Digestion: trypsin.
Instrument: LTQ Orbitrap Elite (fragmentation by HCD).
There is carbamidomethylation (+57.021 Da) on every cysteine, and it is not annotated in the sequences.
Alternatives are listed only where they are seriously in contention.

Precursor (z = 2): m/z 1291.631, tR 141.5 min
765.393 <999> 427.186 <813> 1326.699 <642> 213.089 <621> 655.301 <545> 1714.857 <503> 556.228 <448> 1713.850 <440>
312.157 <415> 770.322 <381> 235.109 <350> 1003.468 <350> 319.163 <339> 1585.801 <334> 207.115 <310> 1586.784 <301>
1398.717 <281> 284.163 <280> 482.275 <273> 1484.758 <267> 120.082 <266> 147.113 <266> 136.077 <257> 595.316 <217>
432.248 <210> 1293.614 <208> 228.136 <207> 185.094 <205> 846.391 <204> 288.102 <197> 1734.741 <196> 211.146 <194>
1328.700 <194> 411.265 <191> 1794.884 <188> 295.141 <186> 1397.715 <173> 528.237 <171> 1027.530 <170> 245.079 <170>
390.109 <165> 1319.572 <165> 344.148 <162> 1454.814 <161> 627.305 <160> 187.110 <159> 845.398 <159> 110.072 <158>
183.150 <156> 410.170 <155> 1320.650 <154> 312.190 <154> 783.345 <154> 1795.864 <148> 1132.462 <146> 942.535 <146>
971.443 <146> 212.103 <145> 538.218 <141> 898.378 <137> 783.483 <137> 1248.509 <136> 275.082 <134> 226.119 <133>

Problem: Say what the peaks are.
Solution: 147.113 (y(1) +K) | 319.163 (y(3) +GD) | 432.248 (y(4) +I) | 595.316 (y(5) +Y) | 845.398 (y(7) +SY) | 1003.468 (y(9) +SA) | 1326.699 (y(12) +PLL) | 1397.715 (y(13) +A) | 1484.758 (y(14) +S) | 1585.801 (y(15) +T) | 1713.850 (y(17) +GA) | 312.157 (b(3) +DVP) | 427.186 (b(4) +D) | 770.322 (b(7) +VDE) | 187.110 (a(2)) | 284.163 (a(3)) | 228.136 (internal-VGA) | 344.148 (internal-VDE) | 411.265 (internal-PLLS) | 556.228 (internal-PDVDE) | 136.077 (immonium Y) | 1398.717 (y(13) 13C) | 1714.857 (y(17) 13C)

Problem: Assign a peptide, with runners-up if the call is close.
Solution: DVPDVDEVGATSAPLLSASYYIGDK, 0.95 / DPVDVDEVGATSAPLLSASYYIGDK, 0.05
The order of two neighbouring residues is in doubt.

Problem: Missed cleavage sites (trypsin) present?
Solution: No, none.

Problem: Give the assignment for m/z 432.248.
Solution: Peak at m/z 432.248, assigned y(4): the last 4 residues (IGDK), charge 1+.

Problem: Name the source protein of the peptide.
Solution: NADH-ubiquinone oxidoreductase (CAALFM_CR02620CA, Q5A222), residues 25 to 49.

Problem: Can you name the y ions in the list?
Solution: y1, y3, y4, y5, y7, y9, y12, y13, y14, y15 and y17.